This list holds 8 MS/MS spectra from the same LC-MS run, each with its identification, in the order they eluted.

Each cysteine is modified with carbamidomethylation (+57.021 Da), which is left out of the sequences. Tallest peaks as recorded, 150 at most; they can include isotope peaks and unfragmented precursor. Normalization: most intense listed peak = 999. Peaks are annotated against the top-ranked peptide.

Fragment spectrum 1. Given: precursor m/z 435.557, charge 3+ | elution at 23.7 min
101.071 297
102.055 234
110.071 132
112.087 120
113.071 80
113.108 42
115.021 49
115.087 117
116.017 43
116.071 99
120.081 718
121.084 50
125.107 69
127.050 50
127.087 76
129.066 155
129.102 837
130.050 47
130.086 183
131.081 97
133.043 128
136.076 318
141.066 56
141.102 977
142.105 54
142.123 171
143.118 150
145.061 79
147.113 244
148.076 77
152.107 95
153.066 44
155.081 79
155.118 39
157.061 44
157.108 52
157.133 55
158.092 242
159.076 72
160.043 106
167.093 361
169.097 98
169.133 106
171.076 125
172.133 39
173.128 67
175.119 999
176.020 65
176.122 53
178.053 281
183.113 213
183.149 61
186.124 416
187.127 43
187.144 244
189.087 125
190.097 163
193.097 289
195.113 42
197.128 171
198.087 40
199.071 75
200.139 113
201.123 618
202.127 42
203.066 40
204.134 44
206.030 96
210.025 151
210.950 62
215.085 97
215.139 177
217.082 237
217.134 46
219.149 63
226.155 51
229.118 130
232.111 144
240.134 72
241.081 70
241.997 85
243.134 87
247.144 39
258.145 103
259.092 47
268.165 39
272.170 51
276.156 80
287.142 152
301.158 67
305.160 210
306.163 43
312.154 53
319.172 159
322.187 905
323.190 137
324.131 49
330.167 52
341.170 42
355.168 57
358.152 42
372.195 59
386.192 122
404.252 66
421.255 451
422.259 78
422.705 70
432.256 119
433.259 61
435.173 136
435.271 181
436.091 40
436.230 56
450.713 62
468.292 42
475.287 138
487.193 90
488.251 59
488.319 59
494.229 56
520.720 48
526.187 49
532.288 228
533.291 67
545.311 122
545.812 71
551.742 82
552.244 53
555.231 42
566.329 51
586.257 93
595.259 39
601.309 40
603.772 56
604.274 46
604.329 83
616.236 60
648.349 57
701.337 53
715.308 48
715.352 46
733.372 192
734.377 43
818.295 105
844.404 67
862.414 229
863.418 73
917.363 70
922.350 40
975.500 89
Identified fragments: [(102.055, "imm(E)"), (129.102, "y1-H2O"), (130.086, "y1-NH3"), (147.113, "y1"), (187.144, "a2"), (197.128, "b2-H2O"), (215.139, "b2"), (258.145, "y2-H2O"), (276.156, "y2"), (312.154, "b3-H2O"), (330.167, "b3"), (404.252, "y3"), (422.705, "y7-H2O++"), (475.287, "y4"), (488.251, "y8++"), (604.329, "y5"), (701.337, "b6"), (733.372, "y6"), (734.377, "y6 M+1"), (844.404, "y7-H2O"), (862.414, "y7"), (863.418, "y7 M+1"), (975.500, "y8")]
Sequence: LTDLEEEAKEK [90%]
Modified residues: none; Elemental formula: C55H93N13O23; Calculated mass: 1303.6507 Da; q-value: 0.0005

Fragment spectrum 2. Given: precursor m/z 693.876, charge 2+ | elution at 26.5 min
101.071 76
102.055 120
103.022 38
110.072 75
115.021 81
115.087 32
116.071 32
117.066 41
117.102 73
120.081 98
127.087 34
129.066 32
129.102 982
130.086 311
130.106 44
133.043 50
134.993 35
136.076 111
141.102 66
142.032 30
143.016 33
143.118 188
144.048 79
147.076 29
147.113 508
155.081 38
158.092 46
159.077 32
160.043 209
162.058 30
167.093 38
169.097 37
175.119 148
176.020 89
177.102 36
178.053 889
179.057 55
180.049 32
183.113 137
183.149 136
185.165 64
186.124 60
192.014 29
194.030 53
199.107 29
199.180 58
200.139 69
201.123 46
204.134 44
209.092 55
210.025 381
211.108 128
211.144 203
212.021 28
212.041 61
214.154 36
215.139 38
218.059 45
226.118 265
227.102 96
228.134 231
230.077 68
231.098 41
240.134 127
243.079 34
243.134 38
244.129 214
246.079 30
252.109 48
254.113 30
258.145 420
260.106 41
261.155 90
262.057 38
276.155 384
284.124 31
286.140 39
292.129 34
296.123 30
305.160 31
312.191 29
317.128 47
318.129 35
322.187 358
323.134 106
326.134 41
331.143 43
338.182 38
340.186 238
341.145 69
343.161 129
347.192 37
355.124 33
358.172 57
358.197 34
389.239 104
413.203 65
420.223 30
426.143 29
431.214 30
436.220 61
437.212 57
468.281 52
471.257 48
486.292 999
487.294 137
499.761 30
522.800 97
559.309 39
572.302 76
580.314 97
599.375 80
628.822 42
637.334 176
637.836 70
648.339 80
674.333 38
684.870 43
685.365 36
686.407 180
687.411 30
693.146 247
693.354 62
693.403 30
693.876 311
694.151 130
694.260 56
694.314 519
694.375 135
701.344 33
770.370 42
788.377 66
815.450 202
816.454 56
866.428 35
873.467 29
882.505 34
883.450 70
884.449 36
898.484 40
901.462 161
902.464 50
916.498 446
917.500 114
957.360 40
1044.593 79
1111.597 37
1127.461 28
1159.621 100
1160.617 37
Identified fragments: [(102.055, "imm(E)"), (129.102, "y1-H2O"), (130.086, "y1-NH3"), (130.106, "y1-H2O M+1"), (147.113, "y1"), (183.113, "int SL-H2O"), (183.149, "int LP-CO"), (200.139, "a2"), (201.123, "int SL"), (211.108, "b2-NH3"), (211.144, "int LP"), (215.139, "int LE-CO"), (228.134, "b2"), (230.077, "int ND"), (231.098, "int TE"), (243.134, "int LE"), (244.129, "int DK"), (258.145, "y2-H2O"), (276.155, "y2"), (318.129, "int TES"), (326.134, "b3-NH3"), (340.186, "int PLE"), (343.161, "b3"), (358.172, "int NDK"), (389.239, "y3"), (431.214, "int TESL"), (468.281, "y4-H2O"), (471.257, "b4"), (486.292, "y4"), (487.294, "y4 M+1"), (499.761, "b9++"), (522.800, "y9++"), (572.302, "b5"), (580.314, "y10++"), (599.375, "y5"), (628.822, "y11-NH3++"), (637.334, "y11++"), (637.836, "y11++ M+1"), (684.870, "parent-H2O++"), (685.365, "parent-H2O++ M+1"), (686.407, "y6"), (687.411, "y6 M+1"), (693.876, "parent++"), (701.344, "b6"), (770.370, "b7-H2O"), (788.377, "b7"), (815.450, "y7"), (816.454, "y7 M+1"), (873.467, "a8"), (883.450, "b8-H2O"), (884.449, "b8-H2O M+1"), (898.484, "y8-H2O"), (901.462, "b8"), (902.464, "b8 M+1"), (916.498, "y8"), (917.500, "y8 M+1"), (1044.593, "y9"), (1111.597, "b10"), (1159.621, "y10"), (1160.617, "y10 M+1")]
Sequence: LNDKTESLPLEK [99%]
Modified residues: none; Elemental formula: C60H103N15O22; Calculated mass: 1385.7402 Da; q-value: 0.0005

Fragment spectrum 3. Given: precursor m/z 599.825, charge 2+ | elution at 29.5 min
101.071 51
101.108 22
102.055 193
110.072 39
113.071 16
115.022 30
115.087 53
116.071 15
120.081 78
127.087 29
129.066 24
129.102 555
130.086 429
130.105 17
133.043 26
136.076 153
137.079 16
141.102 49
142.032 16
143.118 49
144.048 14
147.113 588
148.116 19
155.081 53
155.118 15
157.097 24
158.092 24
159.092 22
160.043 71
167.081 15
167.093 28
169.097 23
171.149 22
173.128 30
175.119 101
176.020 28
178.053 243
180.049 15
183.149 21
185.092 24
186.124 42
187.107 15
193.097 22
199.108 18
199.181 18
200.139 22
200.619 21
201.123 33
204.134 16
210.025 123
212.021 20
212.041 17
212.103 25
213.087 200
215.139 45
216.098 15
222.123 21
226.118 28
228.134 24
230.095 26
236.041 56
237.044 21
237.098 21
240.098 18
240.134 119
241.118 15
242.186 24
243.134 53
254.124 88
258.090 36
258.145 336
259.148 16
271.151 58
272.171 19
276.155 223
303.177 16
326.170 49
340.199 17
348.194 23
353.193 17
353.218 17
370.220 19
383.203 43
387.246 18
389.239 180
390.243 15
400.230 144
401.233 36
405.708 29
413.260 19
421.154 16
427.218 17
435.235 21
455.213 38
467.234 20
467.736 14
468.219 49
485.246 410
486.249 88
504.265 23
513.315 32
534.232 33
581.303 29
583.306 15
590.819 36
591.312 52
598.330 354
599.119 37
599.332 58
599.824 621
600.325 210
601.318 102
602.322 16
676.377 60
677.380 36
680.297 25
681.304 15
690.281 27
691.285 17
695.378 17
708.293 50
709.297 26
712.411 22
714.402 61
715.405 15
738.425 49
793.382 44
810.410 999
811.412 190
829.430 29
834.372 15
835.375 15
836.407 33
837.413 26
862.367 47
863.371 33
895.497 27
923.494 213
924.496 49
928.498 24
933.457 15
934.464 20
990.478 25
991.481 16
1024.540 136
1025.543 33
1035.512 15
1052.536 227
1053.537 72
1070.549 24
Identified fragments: [(101.108, "imm(K)"), (102.055, "imm(E)"), (129.102, "y1-H2O"), (130.086, "y1-NH3"), (130.105, "y1-H2O M+1"), (147.113, "y1"), (148.116, "y1 M+1"), (185.092, "int PD-CO"), (213.087, "int PD"), (215.139, "int LE-CO"), (243.134, "int LE"), (254.124, "b2-NH3"), (258.145, "y2-H2O"), (259.148, "y2-H2O M+1"), (271.151, "b2"), (276.155, "y2"), (326.170, "int DLP"), (348.194, "b6++"), (353.193, "b3-NH3"), (370.220, "b3"), (389.239, "y3"), (390.243, "y3 M+1"), (405.708, "b7++"), (455.213, "int PDLE"), (467.234, "b4-H2O"), (468.219, "b4-NH3"), (485.246, "b4"), (486.249, "b4 M+1"), (504.265, "y4"), (581.303, "b5-NH3"), (583.306, "y5-H2O"), (590.819, "parent-H2O++"), (591.312, "parent-NH3++"), (599.824, "parent++"), (600.325, "parent++ M+1"), (695.378, "b6"), (714.402, "y6"), (715.405, "y6 M+1"), (793.382, "b7-NH3"), (810.410, "b7"), (811.412, "b7 M+1"), (829.430, "y7"), (895.497, "a8"), (923.494, "b8"), (924.496, "b8 M+1"), (928.498, "y8"), (1024.540, "a9"), (1025.543, "a9 M+1"), (1035.512, "b9-NH3"), (1052.536, "b9"), (1053.537, "b9 M+1")]
Sequence: NRVDLPDLEK [99%]
Modified residues: none; Elemental formula: C51H87N15O18; Calculated mass: 1197.6354 Da; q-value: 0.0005

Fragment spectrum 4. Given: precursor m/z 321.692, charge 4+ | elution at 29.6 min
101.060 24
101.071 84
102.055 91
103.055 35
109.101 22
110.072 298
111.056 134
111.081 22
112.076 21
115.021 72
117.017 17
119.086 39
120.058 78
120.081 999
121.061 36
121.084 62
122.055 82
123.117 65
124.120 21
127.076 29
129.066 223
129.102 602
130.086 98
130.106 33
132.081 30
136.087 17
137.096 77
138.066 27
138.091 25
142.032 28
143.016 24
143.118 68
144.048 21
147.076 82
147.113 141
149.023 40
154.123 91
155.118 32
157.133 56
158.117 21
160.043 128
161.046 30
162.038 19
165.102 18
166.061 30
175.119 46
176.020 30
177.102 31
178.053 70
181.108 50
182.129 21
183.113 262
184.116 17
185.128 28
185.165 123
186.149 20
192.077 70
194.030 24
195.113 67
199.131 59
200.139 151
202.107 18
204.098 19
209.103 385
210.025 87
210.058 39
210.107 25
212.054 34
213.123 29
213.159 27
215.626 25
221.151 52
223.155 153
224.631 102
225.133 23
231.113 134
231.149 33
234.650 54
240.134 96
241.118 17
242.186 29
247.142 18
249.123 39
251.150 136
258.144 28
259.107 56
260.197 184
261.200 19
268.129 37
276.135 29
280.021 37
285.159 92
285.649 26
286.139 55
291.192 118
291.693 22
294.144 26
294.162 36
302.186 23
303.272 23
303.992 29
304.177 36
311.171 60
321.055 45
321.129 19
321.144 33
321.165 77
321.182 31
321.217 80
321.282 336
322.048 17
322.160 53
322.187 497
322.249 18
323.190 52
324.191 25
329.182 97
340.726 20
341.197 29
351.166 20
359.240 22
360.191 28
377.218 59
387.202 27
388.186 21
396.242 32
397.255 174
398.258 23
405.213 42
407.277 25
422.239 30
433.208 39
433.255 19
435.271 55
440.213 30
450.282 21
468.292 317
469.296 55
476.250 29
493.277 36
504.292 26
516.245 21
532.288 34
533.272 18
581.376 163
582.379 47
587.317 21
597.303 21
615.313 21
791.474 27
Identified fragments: [(101.071, "imm(Q)"), (102.055, "imm(E)"), (110.072, "imm(H)"), (120.081, "imm(F)"), (121.084, "imm(F) M+1"), (129.102, "y1-H2O"), (130.086, "y1-NH3"), (130.106, "y1-H2O M+1"), (147.113, "y1"), (182.129, "b2-H2O"), (183.113, "b2-NH3"), (184.116, "b2-NH3 M+1"), (199.131, "y3++"), (200.139, "b2"), (234.650, "y4++"), (242.186, "y2-H2O"), (260.197, "y2"), (261.200, "y2 M+1"), (291.192, "y5++"), (291.693, "y5++ M+1"), (294.144, "b5-NH3++"), (311.171, "b3-H2O"), (322.187, "int LAH"), (323.190, "int LAH M+1"), (324.191, "int LAH M+2"), (329.182, "b3"), (340.726, "y6++"), (387.202, "int KEF-H2O"), (396.242, "y7-NH3++"), (397.255, "y3"), (398.258, "y3 M+1"), (405.213, "int KEF"), (435.271, "int LAHI"), (450.282, "y4-H2O"), (468.292, "y4"), (469.296, "y4 M+1"), (476.250, "b4"), (533.272, "int KEFQ"), (581.376, "y5"), (582.379, "y5 M+1"), (791.474, "y7-NH3")]
Sequence: AKEFQVLAHIK [99%]
Modified residues: none; Elemental formula: C60H98N16O15; Calculated mass: 1282.7398 Da; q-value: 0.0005

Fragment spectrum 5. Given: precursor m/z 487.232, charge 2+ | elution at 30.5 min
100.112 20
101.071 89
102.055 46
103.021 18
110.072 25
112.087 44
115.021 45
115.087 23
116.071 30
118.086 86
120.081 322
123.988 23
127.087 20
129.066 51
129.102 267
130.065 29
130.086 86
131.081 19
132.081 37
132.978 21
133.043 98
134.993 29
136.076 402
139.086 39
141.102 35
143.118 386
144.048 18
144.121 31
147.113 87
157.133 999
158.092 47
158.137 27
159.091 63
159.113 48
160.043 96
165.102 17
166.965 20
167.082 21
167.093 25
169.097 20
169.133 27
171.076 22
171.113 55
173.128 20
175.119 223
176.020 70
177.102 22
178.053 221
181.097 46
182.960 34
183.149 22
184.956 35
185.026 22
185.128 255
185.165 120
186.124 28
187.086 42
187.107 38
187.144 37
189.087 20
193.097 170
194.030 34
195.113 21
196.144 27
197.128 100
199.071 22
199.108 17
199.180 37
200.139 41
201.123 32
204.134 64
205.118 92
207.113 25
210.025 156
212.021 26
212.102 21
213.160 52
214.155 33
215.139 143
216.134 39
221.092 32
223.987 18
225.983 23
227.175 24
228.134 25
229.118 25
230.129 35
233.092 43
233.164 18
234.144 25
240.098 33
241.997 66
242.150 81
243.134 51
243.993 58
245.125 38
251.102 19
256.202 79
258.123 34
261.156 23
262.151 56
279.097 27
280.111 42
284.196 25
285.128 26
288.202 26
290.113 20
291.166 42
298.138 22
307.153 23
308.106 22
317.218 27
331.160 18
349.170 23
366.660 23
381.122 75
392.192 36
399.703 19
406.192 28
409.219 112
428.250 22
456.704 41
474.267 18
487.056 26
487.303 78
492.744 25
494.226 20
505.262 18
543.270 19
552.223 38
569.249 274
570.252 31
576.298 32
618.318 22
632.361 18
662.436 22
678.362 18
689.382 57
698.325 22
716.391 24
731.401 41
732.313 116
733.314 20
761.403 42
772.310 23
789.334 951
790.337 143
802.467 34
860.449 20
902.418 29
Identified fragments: [(112.087, "imm(R-NH3)"), (120.081, "imm(F)"), (133.043, "imm(C(cam))"), (136.076, "imm(Y)"), (143.118, "int LG-CO"), (144.121, "int LG-CO M+1"), (157.133, "a2"), (158.092, "y1-NH3"), (158.137, "a2 M+1"), (171.113, "int LG"), (175.119, "y1"), (185.128, "b2"), (193.097, "int GY-CO"), (214.155, "a3"), (221.092, "int GY"), (242.150, "b3"), (245.125, "y2-NH3"), (262.151, "y2"), (280.111, "int CF-CO"), (285.128, "y4++"), (308.106, "int CF"), (366.660, "y5++"), (381.122, "int GYC"), (392.192, "y3-NH3"), (409.219, "y3"), (552.223, "y4-NH3"), (569.249, "y4"), (570.252, "y4 M+1"), (732.313, "y5"), (733.314, "y5 M+1"), (772.310, "y6-NH3"), (789.334, "y6"), (790.337, "y6 M+1"), (902.418, "y7")]
Sequence: ALGYCFSR [99%]
Modified residues: only the fixed ones; Elemental formula: C43H64N12O12S; Calculated mass: 972.4487 Da; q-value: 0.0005

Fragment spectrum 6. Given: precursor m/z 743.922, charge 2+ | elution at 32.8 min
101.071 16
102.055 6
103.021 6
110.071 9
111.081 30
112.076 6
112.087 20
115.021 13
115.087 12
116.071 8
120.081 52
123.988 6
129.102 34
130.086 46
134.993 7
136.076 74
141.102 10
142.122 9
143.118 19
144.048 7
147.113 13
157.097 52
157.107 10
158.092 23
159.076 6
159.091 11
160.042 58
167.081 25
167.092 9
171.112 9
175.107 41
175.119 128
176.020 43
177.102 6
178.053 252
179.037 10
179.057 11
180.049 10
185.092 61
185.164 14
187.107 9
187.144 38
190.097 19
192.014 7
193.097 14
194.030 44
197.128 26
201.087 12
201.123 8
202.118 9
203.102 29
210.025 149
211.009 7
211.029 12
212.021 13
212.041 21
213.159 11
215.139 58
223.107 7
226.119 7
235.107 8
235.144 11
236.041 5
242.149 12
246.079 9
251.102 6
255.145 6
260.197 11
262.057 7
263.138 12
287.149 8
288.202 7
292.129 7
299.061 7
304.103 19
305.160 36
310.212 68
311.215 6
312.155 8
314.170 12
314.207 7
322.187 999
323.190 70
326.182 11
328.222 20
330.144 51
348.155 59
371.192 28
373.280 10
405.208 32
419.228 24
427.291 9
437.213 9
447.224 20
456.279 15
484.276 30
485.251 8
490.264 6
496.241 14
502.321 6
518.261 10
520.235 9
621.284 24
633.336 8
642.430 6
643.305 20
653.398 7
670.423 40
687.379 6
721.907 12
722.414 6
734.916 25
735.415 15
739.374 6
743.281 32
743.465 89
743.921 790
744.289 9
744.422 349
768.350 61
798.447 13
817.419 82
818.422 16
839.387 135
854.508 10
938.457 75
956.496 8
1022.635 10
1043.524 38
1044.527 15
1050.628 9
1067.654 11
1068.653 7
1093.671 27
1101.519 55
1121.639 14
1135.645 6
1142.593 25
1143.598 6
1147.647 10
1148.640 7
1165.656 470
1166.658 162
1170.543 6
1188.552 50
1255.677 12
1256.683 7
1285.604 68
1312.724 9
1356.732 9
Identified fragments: [(112.087, "imm(R-NH3)"), (120.081, "imm(F)"), (157.097, "int PS-CO"), (157.107, "y1-H2O"), (158.092, "y1-NH3"), (167.081, "int PS-H2O"), (175.119, "y1"), (185.092, "int PS"), (185.164, "int IV-CO"), (187.107, "int VS"), (187.144, "a2"), (197.128, "b2-H2O"), (213.159, "int IV"), (215.139, "b2"), (305.160, "y2-NH3"), (310.212, "b3-H2O"), (311.215, "b3-H2O M+1"), (312.155, "int PVD"), (314.207, "int TIV"), (322.187, "y2"), (323.190, "y2 M+1"), (328.222, "b3"), (427.291, "b4"), (437.213, "y3"), (496.241, "int PSPVD"), (633.336, "y5"), (642.430, "a6"), (643.305, "int PSPVDF"), (653.398, "b6-NH3"), (670.423, "b6"), (687.379, "y12++"), (734.916, "parent-H2O++"), (735.415, "parent-H2O++ M+1"), (743.921, "parent++"), (744.422, "parent++ M+1"), (817.419, "y7"), (818.422, "y7 M+1"), (854.508, "b8"), (956.496, "y8-NH3"), (1022.635, "a10"), (1043.524, "y9-NH3"), (1044.527, "y9-NH3 M+1"), (1050.628, "b10"), (1142.593, "y10-NH3"), (1143.598, "y10-NH3 M+1"), (1147.647, "b11-H2O"), (1165.656, "b11"), (1166.658, "b11 M+1"), (1255.677, "y11-NH3"), (1256.683, "y11-NH3 M+1"), (1312.724, "b12"), (1356.732, "y12-NH3")]
Sequence: ITIVSRPSPVDFR [99%]
Modified residues: none; Elemental formula: C67H111N19O19; Calculated mass: 1485.8304 Da; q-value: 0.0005

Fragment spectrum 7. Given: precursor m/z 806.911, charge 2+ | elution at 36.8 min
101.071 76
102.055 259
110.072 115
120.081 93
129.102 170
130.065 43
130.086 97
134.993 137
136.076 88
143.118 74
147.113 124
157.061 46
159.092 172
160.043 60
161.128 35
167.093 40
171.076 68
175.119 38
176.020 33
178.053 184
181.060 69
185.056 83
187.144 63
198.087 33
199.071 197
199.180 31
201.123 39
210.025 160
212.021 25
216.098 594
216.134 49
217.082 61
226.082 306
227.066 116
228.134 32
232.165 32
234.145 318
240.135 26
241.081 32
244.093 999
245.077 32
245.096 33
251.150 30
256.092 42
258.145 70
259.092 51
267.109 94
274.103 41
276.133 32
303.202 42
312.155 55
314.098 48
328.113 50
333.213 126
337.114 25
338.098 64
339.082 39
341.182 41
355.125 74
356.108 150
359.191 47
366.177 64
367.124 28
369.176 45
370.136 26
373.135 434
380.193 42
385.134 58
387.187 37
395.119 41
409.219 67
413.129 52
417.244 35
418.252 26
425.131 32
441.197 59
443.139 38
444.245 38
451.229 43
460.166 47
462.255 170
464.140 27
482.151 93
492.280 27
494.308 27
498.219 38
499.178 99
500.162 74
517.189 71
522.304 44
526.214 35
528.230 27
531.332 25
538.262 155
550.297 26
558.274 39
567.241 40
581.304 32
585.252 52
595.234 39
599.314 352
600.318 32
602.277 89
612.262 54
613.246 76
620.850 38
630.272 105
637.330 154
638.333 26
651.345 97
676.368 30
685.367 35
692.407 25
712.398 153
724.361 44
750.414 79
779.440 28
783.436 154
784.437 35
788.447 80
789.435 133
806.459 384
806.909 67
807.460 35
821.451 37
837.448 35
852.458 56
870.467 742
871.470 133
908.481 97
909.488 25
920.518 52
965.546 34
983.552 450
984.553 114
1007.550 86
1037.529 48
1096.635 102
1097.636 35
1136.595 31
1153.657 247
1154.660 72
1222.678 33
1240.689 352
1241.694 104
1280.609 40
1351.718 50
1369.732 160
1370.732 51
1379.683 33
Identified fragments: [(102.055, "imm(E)"), (110.072, "imm(H)"), (129.102, "y1-H2O"), (130.086, "y1-NH3"), (147.113, "y1"), (199.071, "int ES-H2O"), (201.123, "int IS"), (216.098, "a2"), (216.134, "y2-H2O"), (217.082, "int ES"), (226.082, "b2-H2O"), (227.066, "b2-NH3"), (234.145, "y2"), (240.135, "int SGL-H2O"), (241.081, "int EE-H2O"), (244.093, "b2"), (245.096, "b2 M+1"), (251.150, "int LH"), (256.092, "int ESG-H2O"), (258.145, "int SGL"), (259.092, "int EE"), (267.109, "int HE"), (274.103, "int ESG"), (333.213, "y3"), (355.125, "b3-H2O"), (356.108, "b3-NH3"), (366.177, "int HEV"), (373.135, "b3"), (380.193, "int LHE"), (387.187, "int ESGL"), (409.219, "int SALH"), (443.139, "b4-NH3"), (444.245, "y4-H2O"), (451.229, "int ALHE"), (460.166, "b4"), (462.255, "y4"), (492.280, "y9++"), (499.178, "b5-H2O"), (500.162, "b5-NH3"), (517.189, "b5"), (581.304, "y5-H2O"), (599.314, "y5"), (600.318, "y5 M+1"), (602.277, "a6"), (612.262, "b6-H2O"), (613.246, "b6-NH3"), (620.850, "y12++"), (630.272, "b6"), (676.368, "y13-H2O++"), (685.367, "y13++"), (712.398, "y6"), (783.436, "y7"), (784.437, "y7 M+1"), (806.909, "parent++"), (852.458, "y8-H2O"), (870.467, "y8"), (871.470, "y8 M+1"), (965.546, "y9-H2O"), (983.552, "y9"), (984.553, "y9 M+1"), (1096.635, "y10"), (1097.636, "y10 M+1"), (1153.657, "y11"), (1154.660, "y11 M+1"), (1222.678, "y12-H2O"), (1240.689, "y12"), (1241.694, "y12 M+1"), (1280.609, "b12"), (1351.718, "y13-H2O"), (1369.732, "y13"), (1370.732, "y13 M+1"), (1379.683, "b13")]
Sequence: NEESGLISALHEVSK [99%]
Modified residues: none; Elemental formula: C68H113N19O26; Calculated mass: 1611.8104 Da; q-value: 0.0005

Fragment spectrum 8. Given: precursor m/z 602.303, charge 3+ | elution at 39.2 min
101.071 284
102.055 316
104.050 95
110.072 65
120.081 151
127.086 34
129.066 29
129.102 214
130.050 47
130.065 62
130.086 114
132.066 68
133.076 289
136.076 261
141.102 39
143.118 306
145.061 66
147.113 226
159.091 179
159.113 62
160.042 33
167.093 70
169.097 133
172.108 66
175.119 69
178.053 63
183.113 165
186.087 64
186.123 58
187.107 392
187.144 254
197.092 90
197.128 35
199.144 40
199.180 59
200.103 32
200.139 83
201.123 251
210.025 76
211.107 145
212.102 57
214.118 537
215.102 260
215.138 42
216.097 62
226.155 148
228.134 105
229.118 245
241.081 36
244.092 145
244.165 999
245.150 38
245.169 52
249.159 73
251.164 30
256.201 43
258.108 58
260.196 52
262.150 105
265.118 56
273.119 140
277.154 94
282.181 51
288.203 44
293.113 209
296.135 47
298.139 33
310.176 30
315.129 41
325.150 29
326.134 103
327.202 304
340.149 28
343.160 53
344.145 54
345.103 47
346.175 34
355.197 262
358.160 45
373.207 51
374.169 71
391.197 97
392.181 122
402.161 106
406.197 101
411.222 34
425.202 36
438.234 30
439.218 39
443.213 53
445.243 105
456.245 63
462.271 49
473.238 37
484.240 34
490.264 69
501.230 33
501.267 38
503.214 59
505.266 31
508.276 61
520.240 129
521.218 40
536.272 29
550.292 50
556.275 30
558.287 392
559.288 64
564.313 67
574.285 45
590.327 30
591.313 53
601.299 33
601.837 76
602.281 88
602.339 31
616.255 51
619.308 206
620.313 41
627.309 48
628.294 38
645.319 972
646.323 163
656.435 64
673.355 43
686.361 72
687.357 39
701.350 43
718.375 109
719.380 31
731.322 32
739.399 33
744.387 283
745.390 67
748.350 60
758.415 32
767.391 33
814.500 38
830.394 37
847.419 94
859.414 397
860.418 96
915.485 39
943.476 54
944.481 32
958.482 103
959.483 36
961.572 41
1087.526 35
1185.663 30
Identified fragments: [(101.071, "imm(Q)"), (102.055, "imm(E)"), (129.102, "y1-H2O"), (130.086, "y1-NH3"), (136.076, "imm(Y)"), (145.061, "int SG"), (147.113, "y1"), (186.087, "int GQ"), (186.123, "a2"), (187.107, "y3++"), (197.092, "b2-NH3"), (200.139, "int NL-CO"), (201.123, "int EV-CO"), (211.107, "int EV-H2O"), (214.118, "b2"), (215.102, "int VD"), (226.155, "y2-H2O"), (228.134, "int NL"), (229.118, "int EV"), (244.165, "y2"), (245.169, "y2 M+1"), (249.159, "int LY-CO"), (258.108, "int QE"), (265.118, "int YE-CO"), (273.119, "int SGQ"), (277.154, "int LY"), (293.113, "int YE"), (310.176, "b3-NH3"), (315.129, "int GQE"), (326.134, "int EVD-H2O"), (327.202, "b3"), (340.149, "int EVE-H2O"), (344.145, "int EVD"), (355.197, "y3-H2O"), (358.160, "int EVE"), (373.207, "y3"), (374.169, "int YEV-H2O"), (391.197, "int NLY"), (392.181, "int YEV"), (402.161, "int SGQE"), (406.197, "int LYE"), (443.213, "int VEVD"), (462.271, "a4"), (473.238, "b4-NH3"), (484.240, "y4-NH3"), (490.264, "b4"), (501.267, "y4"), (505.266, "int LYEV"), (520.240, "int NLYE"), (558.287, "y5"), (559.288, "y5 M+1"), (591.313, "a5"), (619.308, "b5"), (620.313, "b5 M+1"), (627.309, "y6-H2O"), (628.294, "y6-NH3"), (645.319, "y6"), (646.323, "y6 M+1"), (701.350, "b6-NH3"), (718.375, "b6"), (719.380, "b6 M+1"), (744.387, "y7"), (745.390, "y7 M+1"), (830.394, "b7-NH3"), (847.419, "b7"), (859.414, "y8"), (860.418, "y8 M+1"), (958.482, "y9"), (959.483, "y9 M+1"), (1087.526, "y10")]
Sequence: VNLYEVEVDVSGQEPK [99%]
Modified residues: none; Elemental formula: C79H125N19O29; Calculated mass: 1803.8891 Da; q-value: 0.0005

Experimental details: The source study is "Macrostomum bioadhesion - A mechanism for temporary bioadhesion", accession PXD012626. Species of origin: Macrostomum lignano. Conditions of this sample: strain: DV1; material: adhesive footprints. Proteolysis: trypsin. Peptides were fragmented with HCD and the spectra were recorded on Q Exactive.